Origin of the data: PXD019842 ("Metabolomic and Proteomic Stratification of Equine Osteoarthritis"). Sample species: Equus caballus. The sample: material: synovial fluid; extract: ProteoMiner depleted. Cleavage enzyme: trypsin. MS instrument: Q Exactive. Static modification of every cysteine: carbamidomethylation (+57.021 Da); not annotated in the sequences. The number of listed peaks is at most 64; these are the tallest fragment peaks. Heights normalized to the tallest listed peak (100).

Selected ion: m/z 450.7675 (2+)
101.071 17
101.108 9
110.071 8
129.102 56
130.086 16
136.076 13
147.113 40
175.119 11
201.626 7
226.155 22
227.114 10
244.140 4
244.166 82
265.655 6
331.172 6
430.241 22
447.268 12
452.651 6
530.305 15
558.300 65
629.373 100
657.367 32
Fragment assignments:
y1 147.11
y2 244.17
b2 244.14
b3 331.17
b4 430.24
b5 558.30
b6 657.37
y1-H2O 129.10
y1-NH3 130.09
y2-H2O 226.16
b2-NH3 227.11
a5 530.31
a6 629.37
immonium Q 101.07
immonium K 101.11
What it could be:
  SRSVQVPK	very strong, 99%
Mods: none | Calculated mass: 899.5189 Da | Precursor mass error: +1.8 ppm | Share of listed intensity explained: 89% | Bonds covered: 6 of 7 | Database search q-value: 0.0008 | Protein: Serpin family A member 3 (SERPINA3, F6ZLR1) | Position in protein: 286-293 | Organism: Equus caballus